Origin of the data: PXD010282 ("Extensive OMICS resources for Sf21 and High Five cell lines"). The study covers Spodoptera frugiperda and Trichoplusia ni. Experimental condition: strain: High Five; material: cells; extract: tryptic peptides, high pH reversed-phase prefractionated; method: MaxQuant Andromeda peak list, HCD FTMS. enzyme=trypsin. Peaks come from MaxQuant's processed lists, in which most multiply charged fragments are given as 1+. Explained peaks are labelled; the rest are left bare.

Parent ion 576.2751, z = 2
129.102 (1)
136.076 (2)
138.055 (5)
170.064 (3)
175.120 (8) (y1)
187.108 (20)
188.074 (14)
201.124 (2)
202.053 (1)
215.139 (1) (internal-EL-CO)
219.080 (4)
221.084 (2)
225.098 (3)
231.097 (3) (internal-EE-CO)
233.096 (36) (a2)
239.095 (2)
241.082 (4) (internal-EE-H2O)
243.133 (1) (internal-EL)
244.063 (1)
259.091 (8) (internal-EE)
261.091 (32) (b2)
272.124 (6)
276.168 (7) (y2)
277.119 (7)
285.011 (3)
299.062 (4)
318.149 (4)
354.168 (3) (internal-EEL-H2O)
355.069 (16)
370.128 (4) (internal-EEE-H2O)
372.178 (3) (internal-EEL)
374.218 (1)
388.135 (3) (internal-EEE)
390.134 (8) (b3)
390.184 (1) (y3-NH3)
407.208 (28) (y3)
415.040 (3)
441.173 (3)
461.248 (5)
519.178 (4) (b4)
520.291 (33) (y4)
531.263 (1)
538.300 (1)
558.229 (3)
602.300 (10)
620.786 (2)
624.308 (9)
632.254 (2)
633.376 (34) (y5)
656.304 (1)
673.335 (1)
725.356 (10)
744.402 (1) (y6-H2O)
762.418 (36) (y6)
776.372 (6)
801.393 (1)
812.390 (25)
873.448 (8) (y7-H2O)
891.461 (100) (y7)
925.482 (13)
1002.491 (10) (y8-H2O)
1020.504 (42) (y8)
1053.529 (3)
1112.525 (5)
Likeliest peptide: MEEELIMTR 0.99
PTMs: none
Calculated mass: 1150.5362 Da
Mass error: -0.5 ppm
Share of listed intensity explained: 67%
Neutral mass: 1150.536 Da
Residues the ladder does not order: none